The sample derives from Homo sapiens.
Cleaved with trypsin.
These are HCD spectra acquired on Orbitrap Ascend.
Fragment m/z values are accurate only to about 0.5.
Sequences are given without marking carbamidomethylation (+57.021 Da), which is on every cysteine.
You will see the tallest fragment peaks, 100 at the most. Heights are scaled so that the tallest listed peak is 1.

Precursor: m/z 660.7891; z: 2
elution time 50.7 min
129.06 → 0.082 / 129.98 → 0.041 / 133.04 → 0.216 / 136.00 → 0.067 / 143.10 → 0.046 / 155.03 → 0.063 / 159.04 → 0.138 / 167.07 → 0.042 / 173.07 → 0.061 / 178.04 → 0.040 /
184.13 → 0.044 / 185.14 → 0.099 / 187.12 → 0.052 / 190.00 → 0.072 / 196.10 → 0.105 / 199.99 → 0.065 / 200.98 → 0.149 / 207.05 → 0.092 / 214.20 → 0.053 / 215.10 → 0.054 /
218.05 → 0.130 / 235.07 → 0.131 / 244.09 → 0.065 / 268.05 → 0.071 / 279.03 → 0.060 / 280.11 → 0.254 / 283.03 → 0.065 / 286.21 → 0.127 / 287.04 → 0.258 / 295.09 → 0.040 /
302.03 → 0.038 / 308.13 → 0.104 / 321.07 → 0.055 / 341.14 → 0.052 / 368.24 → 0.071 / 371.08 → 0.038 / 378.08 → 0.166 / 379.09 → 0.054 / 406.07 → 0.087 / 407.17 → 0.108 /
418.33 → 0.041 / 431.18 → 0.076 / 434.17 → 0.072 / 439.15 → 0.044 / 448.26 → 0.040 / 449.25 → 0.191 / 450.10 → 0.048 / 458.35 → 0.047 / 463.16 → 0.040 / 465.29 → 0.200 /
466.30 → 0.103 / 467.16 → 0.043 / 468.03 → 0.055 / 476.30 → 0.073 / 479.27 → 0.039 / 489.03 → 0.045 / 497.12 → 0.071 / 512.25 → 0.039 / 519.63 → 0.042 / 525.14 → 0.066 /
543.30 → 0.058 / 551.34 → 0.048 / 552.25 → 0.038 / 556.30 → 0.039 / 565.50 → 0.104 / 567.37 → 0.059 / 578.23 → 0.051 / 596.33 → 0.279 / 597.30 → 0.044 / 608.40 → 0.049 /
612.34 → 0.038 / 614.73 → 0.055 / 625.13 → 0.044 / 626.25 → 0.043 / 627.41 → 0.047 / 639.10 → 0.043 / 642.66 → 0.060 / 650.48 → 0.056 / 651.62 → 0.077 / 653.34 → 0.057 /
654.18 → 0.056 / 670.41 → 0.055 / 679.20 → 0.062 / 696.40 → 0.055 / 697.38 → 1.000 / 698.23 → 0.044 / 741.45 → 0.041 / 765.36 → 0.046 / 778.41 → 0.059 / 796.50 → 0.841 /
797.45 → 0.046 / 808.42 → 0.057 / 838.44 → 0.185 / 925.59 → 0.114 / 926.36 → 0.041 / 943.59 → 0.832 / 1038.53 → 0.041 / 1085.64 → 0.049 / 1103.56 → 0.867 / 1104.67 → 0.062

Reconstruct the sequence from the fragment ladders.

The precursor's neutral mass is 1319.564 Da, given m/z 660.7891 and charge 2+.

y series from the C-terminal end, starting value H2O + H+ (19.018):
y? 185.14: +166.12 = an open gap
y? 286.21: +101.07 = T
y? 449.25: +163.04 = Y
y? 596.33: +147.08 = F
y? 697.38: +101.05 = T
y? 796.50: +99.12 = V
y? 943.59: +147.09 = F
y? 1103.56: +159.97 = C(+57.02)
From the last y ion to the intact peptide (MH+): 217.01 = a gap (could be C(+57.02) + G, in either order)

Starting from a proton (1.007), the b series reads from the N-terminus:
b2 218.05: +217.04 = a gap (could be C(+57.02) + G, in either order)
b3 378.08: +160.03 = C(+57.02)
b4 525.14: +147.06 = F

What the steps support is (217.04 Da)CFVTFYT(166.12 Da); they leave the rest open.

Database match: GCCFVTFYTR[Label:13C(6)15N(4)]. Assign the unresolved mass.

GC[Carbamidomethyl] weighs 217.052, for the gap of 217.04.
R[Label:13C(6)15N(4)] weighs 166.109, for the gap of 166.12.
Total: 1319.567 Da calculated, 1319.564 Da from the precursor.

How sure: high, 99%
Peak labels: 136.00 -> imm. Y | 185.14 -> y1 | 190.00 -> a2 | 199.99 -> b2-18 | 218.05 -> b2 | 286.21 -> y2 | 378.08 -> b3 | 379.09 -> b3 isotope | 449.25 -> y3 | 450.10 -> y3 isotope | 497.12 -> a4 | 525.14 -> b4 | 596.33 -> y4 | 597.30 -> y4 isotope | 697.38 -> y5 | 698.23 -> y5 isotope | 778.41 -> y6-18 | 796.50 -> y6 | 797.45 -> y6 isotope | 925.59 -> y7-18 | 943.59 -> y7 | 1103.56 -> y8 | 1104.67 -> y8 isotope